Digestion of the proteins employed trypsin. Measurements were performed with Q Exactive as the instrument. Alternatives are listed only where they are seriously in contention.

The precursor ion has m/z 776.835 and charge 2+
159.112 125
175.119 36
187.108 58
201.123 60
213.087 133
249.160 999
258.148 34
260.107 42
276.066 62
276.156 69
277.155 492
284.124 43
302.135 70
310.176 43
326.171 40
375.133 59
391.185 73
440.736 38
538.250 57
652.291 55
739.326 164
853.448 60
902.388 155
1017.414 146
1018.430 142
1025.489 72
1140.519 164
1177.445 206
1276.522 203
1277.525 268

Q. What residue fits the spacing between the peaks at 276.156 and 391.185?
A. Peak-to-peak difference 115.029; matches aspartate (D), residue mass 115.027.

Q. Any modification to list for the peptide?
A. Yes, as follows: carbamidomethylation on C4.

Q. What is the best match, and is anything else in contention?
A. YIVC[Carbamidomethyl]DYSNFDEK (99%)

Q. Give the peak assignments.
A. a2 249.160; b2 277.155; b10 1277.525; y9 1177.445; y10 1276.522; y6 739.326; y7 902.388; y8 1017.414; y3 391.185; y2 276.156; int(C[Carbamidomethyl]D) 276.066; int(VC[Carbamidomethyl]D) 375.133; y4 538.250; y5 652.291; int(VC[Carbamidomethyl]) 260.107; y2-H2O 258.148